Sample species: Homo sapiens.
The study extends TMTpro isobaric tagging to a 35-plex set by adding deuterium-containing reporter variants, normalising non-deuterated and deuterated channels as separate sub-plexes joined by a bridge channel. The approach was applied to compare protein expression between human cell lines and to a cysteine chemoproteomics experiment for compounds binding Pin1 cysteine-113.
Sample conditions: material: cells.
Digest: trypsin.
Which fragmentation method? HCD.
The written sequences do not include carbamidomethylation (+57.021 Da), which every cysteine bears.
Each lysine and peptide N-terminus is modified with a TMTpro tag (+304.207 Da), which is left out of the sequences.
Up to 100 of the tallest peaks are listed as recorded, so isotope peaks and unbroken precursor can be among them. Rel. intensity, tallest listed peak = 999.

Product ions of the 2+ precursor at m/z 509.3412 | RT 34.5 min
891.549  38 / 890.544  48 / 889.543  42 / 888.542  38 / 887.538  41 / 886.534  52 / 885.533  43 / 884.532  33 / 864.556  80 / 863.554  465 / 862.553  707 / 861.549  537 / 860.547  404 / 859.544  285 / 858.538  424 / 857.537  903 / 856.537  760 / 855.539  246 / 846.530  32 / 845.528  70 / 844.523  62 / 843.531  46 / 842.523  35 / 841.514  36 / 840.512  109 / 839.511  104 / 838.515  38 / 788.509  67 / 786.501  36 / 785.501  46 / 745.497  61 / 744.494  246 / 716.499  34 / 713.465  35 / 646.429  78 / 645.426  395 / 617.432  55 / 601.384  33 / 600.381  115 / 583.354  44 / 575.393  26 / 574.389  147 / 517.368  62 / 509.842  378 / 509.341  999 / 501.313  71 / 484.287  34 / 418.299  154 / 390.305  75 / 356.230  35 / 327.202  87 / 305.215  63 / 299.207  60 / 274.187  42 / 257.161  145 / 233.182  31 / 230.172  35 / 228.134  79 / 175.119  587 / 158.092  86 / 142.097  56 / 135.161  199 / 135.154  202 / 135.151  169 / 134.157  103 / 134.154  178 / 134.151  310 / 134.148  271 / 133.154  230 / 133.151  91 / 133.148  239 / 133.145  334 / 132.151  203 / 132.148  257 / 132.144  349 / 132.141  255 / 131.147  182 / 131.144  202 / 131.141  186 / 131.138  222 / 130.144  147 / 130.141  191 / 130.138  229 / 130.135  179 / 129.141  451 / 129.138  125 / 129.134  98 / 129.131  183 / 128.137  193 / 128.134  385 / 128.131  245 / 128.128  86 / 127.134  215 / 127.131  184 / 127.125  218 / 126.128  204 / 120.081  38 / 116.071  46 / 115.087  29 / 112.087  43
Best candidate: IVGAVVR
Conf.: very strong, 99%
Other candidates: n/a
Mods: only the fixed ones | Formula: C40[13C]7H85N11[15N]2O11 | Calculated mass: 1016.6667 Da | Mass error: +1.1 ppm | Bonds covered: 6 of 6 | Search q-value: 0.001 | Protein: Leucine-rich repeat-containing protein 47 (LRRC47, Q8N1G4) | Position in protein: 336-342 | Order not fixed by the main ion series: none
Fragment annotation: imm(R-NH3) = 112.09, tag reporter = 126.13, tag reporter = 127.13, tag reporter = 127.13, tag reporter = 127.13, tag reporter = 128.13, tag reporter = 128.13, tag reporter = 128.13, tag reporter = 128.14, tag reporter = 129.13, tag reporter = 129.13, tag reporter = 129.14, tag reporter = 129.14, tag reporter = 130.14, tag reporter = 130.14, tag reporter = 130.14, tag reporter = 130.14, tag reporter = 131.14, tag reporter = 131.14, tag reporter = 131.14, tag reporter = 131.15, tag reporter = 132.14, tag reporter = 132.14, tag reporter = 132.15, tag reporter = 132.15, tag reporter = 133.15, tag reporter = 133.15, tag reporter = 133.15, tag reporter = 133.15, tag reporter = 134.15, tag reporter = 134.15, tag reporter = 134.15, tag reporter = 134.16, tag reporter = 135.15, tag reporter = 135.15, tag reporter = 135.16, y1-NH3 = 158.09, y1 = 175.12, internal VGA = 228.13, y2-NH3 = 257.16, y2 = 274.19, tag ion = 305.22, internal VGAV = 327.20, y3-NH3 = 356.23, a1 = 390.31, b1 = 418.30, y5-NH3 = 484.29, y5 = 501.31, precursor 2+ = 509.34, precursor 2+ iso1 = 509.84, b2 = 517.37, b3 = 574.39, b3 iso1 = 575.39, y6-NH3 = 583.35, y6 = 600.38, y6 iso1 = 601.38, a4 = 617.43, b4 = 645.43, b4 iso1 = 646.43, a5 = 716.50, b5 = 744.49, b5 iso1 = 745.50